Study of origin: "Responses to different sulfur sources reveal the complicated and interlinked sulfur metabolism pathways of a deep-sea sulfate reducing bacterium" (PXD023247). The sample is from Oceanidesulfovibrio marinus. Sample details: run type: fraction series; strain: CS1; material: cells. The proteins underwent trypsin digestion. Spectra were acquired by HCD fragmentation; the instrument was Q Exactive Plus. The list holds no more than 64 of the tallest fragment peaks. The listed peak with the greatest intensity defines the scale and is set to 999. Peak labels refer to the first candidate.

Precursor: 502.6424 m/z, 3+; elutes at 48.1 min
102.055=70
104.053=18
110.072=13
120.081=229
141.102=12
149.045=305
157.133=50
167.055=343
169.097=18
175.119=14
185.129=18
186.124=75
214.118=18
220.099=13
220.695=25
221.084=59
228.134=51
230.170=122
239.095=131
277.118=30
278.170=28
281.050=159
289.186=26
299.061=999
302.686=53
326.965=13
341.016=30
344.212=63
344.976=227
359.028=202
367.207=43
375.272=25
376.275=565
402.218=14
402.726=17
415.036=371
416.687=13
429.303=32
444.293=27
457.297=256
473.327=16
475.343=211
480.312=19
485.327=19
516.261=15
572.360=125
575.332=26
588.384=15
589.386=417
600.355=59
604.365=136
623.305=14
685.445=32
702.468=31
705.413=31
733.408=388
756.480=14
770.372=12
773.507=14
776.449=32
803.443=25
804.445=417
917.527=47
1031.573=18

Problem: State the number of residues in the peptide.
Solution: It has 9 residues.

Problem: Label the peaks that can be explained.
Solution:
376.275	y1 +K[TMT6plex]
475.343	y2 +V
589.386	y3 +N
702.468	y4 +I
773.507	y5 +A
344.212	b1 +[TMT6plex]-N
457.297	b2 +I
604.365	b3 +F
733.408	b4 +E
804.445	b5 +A
917.527	b6 +I
1031.573	b7 +N
572.360	y3-NH3
685.445	y4-NH3
756.480	y5-NH3
429.303	a2
705.413	a4
776.449	a5
157.133	AI-CO internal
185.129	AI internal
186.124	NV-CO internal
214.118	NV internal
228.134	IN internal
277.118	FE internal
102.055	immonium E
120.081	immonium F
230.170	intact tag

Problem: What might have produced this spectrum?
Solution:
  [TMT6plex]-NIFEAINVK[TMT6plex] | 99%